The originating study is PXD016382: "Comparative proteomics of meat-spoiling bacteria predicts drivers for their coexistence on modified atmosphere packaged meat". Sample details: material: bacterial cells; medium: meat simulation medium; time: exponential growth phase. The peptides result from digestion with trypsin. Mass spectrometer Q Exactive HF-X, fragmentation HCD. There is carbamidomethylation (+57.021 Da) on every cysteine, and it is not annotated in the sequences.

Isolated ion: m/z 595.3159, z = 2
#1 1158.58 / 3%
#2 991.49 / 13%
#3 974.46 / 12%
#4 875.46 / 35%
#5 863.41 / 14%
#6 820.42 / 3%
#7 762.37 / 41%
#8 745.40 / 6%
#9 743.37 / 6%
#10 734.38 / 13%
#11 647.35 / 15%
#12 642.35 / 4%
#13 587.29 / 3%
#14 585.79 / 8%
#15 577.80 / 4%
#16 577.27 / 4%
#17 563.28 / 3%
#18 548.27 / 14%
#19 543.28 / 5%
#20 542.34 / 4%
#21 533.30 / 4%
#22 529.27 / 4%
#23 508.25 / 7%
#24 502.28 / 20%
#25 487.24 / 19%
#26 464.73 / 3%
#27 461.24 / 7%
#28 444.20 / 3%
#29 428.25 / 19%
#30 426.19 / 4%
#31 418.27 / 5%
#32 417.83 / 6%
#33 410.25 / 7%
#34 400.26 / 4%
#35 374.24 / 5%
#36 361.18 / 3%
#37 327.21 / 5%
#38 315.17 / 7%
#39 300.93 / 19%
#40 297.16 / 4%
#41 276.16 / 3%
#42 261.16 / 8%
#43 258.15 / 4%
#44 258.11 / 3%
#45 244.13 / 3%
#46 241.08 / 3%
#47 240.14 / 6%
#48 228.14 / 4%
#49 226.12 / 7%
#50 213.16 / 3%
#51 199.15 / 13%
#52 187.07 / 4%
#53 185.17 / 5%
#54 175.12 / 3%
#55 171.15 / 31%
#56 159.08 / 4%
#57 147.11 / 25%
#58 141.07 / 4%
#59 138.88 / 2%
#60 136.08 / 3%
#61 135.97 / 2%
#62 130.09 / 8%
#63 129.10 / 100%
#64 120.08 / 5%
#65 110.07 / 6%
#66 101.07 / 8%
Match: GEKIDVSGQEK (near certain, 99%)
PTMs: none | Molecular formula: C49H84N14O20 | Precursor mass error: +15.6 ppm | Backbone bonds with an ion: 8 of 10 | Protein's organism: Carnobacterium maltaromaticum | Measured neutral mass: 1188.617 Da | Residues the ladder does not order: G1-E2, G8-Q9
What each peak is: 101.07 (immonium Q), 129.10 (y1-H2O), 130.09 (y1-NH3), 147.11 (y1), 159.08 (a2), 187.07 (b2), 226.12 (internal VSG-H2O), 244.13 (internal VSG), 258.15 (y2-H2O), 276.16 (y2), 297.16 (b3-H2O), 315.17 (b3), 400.26 (a4), 410.25 (b4-H2O), 428.25 (b4), 461.24 (y4), 502.28 (y9 2+), 543.28 (b5), 548.27 (y5), 642.35 (b6), 647.35 (y6), 762.37 (y7), 875.46 (y8)